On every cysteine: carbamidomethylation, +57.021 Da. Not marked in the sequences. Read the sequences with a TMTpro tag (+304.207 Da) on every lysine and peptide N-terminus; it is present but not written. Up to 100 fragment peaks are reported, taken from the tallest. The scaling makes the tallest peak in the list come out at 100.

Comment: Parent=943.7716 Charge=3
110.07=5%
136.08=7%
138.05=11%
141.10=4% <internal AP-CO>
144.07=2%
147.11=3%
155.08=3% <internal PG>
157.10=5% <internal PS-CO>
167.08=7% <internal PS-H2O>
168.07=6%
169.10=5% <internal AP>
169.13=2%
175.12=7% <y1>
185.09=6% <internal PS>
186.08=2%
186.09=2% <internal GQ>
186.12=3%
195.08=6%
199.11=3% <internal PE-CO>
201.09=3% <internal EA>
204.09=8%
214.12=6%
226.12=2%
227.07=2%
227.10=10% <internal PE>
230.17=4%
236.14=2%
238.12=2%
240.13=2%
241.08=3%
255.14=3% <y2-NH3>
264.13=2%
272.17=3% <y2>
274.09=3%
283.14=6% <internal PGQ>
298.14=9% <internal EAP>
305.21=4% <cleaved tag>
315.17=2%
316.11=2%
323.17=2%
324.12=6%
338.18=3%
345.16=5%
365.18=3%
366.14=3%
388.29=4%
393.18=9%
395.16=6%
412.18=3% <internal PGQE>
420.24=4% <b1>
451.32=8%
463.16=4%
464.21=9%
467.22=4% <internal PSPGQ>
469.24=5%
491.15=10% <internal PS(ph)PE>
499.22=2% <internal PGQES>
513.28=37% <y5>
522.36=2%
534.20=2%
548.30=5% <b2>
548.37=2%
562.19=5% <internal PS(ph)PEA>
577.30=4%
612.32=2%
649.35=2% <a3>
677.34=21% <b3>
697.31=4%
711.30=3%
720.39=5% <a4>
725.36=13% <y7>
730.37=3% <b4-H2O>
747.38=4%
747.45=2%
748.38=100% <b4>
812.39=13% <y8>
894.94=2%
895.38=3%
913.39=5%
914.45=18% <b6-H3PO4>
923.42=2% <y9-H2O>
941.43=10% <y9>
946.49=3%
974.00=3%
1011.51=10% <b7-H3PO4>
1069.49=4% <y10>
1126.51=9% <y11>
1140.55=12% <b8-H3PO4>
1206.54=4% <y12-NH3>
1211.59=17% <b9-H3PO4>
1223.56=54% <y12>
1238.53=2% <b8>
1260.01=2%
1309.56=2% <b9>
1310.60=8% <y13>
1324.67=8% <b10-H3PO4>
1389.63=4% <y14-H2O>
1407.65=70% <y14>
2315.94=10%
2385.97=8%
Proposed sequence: DQEAPS(ph)PEALPSPGQESPDGPSPR
Reliability: 99%
Bonds covered: 17 of 23
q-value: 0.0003
Stretches of unproven order: P5-E8, P18-D19, G20-S22

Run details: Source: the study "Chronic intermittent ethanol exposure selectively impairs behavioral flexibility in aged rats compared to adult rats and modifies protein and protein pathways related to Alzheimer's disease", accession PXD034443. Sample source (organism): Rattus norvegicus. Sample conditions: material: hippocampus; time: young adult (8 weeks old at start); extract: phosphopeptide enrichment; tmt mix: ethanol gavage and water gavage rats; fraction: 3. The peptides come from proteins digested with trypsin. The instrument in this experiment was Q Exactive HF.